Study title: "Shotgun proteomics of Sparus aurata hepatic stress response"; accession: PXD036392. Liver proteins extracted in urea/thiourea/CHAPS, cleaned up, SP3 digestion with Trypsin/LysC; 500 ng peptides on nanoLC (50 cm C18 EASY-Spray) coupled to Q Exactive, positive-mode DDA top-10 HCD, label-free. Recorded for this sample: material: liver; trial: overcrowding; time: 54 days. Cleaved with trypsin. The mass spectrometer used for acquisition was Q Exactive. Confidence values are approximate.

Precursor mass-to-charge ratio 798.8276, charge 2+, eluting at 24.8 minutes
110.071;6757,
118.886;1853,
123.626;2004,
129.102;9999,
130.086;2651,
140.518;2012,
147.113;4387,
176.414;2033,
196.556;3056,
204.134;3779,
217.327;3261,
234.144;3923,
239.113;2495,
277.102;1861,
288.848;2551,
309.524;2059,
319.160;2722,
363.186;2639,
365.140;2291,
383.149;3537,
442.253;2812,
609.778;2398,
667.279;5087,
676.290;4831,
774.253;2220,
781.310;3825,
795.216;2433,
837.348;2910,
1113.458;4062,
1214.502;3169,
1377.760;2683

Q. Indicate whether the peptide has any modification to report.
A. No, there is none to report.

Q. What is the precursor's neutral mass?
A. 1595.641 Da, found by subtracting 1.00728 from the m/z and multiplying the difference by 2.

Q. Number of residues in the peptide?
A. Its length is 13 residues.

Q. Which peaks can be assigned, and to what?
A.
mz,ion
129.102,y1-H2O
110.071,H immonium
667.279,y11-H2O²⁺
676.290,y11²⁺
147.113,y1
1113.458,y9
234.144,y2
383.149,b3
1214.502,y10
837.348,y7
130.086,y1-NH3
363.186,y3
239.113,HT internal
365.140,b3-H2O

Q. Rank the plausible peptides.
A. {"NMHTFESEEEESK": 0.99}

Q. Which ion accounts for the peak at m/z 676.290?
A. m/z 676.290, ion y11²⁺, the last 11 residues (HTFESEEEESK), charge 2+.

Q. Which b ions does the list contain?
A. b3.